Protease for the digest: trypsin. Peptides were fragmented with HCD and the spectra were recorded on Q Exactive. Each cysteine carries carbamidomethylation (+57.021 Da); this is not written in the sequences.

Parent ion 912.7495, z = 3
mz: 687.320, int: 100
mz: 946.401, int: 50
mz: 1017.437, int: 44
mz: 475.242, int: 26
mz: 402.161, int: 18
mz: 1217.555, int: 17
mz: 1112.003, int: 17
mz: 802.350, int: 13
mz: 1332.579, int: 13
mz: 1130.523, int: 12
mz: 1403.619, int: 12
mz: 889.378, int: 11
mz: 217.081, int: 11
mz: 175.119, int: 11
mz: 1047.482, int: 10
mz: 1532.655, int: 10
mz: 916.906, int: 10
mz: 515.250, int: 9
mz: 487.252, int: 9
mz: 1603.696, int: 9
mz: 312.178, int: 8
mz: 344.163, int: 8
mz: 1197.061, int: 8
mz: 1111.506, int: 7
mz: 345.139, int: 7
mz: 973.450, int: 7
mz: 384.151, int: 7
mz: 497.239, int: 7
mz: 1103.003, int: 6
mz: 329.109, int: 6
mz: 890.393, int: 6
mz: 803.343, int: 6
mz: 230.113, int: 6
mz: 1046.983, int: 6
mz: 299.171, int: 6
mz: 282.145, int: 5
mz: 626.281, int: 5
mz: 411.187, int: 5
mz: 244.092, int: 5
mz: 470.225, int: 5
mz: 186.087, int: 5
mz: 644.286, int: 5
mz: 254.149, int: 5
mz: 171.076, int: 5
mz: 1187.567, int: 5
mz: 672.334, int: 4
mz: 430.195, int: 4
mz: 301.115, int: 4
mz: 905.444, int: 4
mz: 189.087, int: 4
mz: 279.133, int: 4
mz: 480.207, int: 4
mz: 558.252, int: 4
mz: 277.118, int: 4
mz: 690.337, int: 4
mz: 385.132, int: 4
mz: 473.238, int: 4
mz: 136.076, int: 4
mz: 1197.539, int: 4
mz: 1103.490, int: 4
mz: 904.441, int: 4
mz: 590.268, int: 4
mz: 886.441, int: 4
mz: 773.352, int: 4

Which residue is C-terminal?
R, arginine.

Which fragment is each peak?
Y immonium at 136.076, y1+ at 175.119, internal-QG at 186.087, a2+ at 189.087, b2+ at 217.081, internal-TQ at 230.113, internal-DQ at 244.092, internal-EF at 277.118, internal-QGI at 299.171, internal-DQG at 301.115, y2+ at 312.178, y5++ at 344.163, b3+ at 345.139, b4-H2O+ at 384.151, b4-NH3+ at 385.132, b4+ at 402.161, internal-TQAE at 430.195, y3+ at 475.242, a5+ at 487.252, b5-H2O+ at 497.239, b5+ at 515.250, y4+ at 590.268, b6-H2O+ at 626.281, b6+ at 644.286, y5+ at 687.320, b7-H2O+ at 773.352, y6+ at 802.350, y7+ at 889.378, b8+ at 904.441, y17++ at 916.906, y8+ at 946.401, y18++ at 973.450, y9+ at 1017.437, y19++ at 1046.983, y19++ isotope at 1047.482, y20++ at 1111.506, y20++ isotope at 1112.003, y10+ at 1130.523, b11-NH3+ at 1187.567, y11+ at 1217.555, y12+ at 1332.579, y13+ at 1403.619, y14+ at 1532.655, y15+ at 1603.696

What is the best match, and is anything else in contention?
* TDQGIEFLTQAEADSLAGSDPDYHR (0.99)

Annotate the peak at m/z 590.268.
The ion observed at m/z 590.268 is y4+. It represents the last 4 residues (DYHR), charge 1+.

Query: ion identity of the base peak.
That peak, m/z 687.320, is y5+: the last 5 residues (PDYHR), charge 1+.